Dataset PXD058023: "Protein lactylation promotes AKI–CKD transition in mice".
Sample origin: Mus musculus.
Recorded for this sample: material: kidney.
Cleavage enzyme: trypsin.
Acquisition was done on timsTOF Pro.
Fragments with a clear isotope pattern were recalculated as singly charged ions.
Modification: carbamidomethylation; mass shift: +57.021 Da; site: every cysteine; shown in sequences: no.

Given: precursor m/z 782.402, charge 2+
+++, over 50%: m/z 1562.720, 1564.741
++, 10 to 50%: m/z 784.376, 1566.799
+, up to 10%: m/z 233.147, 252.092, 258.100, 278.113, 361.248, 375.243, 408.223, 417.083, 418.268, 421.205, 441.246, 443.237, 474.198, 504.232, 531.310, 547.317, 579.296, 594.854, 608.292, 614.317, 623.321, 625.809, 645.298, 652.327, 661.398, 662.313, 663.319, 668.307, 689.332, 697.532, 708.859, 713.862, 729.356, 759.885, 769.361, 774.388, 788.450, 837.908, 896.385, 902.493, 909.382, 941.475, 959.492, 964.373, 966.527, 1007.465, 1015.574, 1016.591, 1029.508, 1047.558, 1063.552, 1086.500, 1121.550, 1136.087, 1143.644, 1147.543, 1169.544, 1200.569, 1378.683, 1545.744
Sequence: GTDFQLNQLEGKK[+86.0368]
Conf.: 0.30
Other candidates: GTDFQLNQLEGK[+86.0368]K, 0.05
Fragment ions for the leading candidate: y1 = 233.147 | y2 = 361.248 | y3 = 418.268 | y7-NH3²⁺ = 443.237 | y4 = 547.317 | b6-NH3 = 645.298 | b6 = 662.313 | y6 = 788.450 | y7 = 902.493 | y8 = 1015.574 | y9 = 1143.644